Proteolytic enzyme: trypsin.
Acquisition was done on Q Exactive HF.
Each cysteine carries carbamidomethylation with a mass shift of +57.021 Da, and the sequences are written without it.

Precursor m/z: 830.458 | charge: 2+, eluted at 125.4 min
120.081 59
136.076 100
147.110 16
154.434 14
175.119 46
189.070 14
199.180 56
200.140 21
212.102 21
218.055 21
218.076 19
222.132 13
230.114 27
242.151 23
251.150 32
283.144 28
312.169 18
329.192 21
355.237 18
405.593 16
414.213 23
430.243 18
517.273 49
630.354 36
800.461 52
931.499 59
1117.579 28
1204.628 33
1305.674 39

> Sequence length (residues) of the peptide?
Its length is 16 residues.

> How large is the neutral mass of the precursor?
Using (m/z − 1.00728) × 2, the mass is 1658.901 Da.

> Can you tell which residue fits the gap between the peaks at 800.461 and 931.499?
The gap equals 131.038 and corresponds to methionine (M), which has a residue mass of 131.040.

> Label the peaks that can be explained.
175.12	y1
329.19	y3
430.24	y4
517.27	y5
800.46	y8
931.50	y9
1204.63	y12
1305.67	y13
355.24	b3
630.35	b6
312.17	y3-17
199.18	a2
189.07	int(MG)
212.10	int(QT-18)
230.11	int(QT)
242.15	int(IQ)

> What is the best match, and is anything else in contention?
IIQTSSVMGLISTPGR
Estimated confidence: 0.99

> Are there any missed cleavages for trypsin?
Missed cleavages: none.

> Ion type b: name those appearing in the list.
b3 and b6.

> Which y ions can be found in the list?
y1, y3, y4, y5, y8, y9, y12 and y13.

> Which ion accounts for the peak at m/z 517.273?
m/z: 517.273 | Ion: y5 | Description: the last 5 residues (STPGR), charge 1+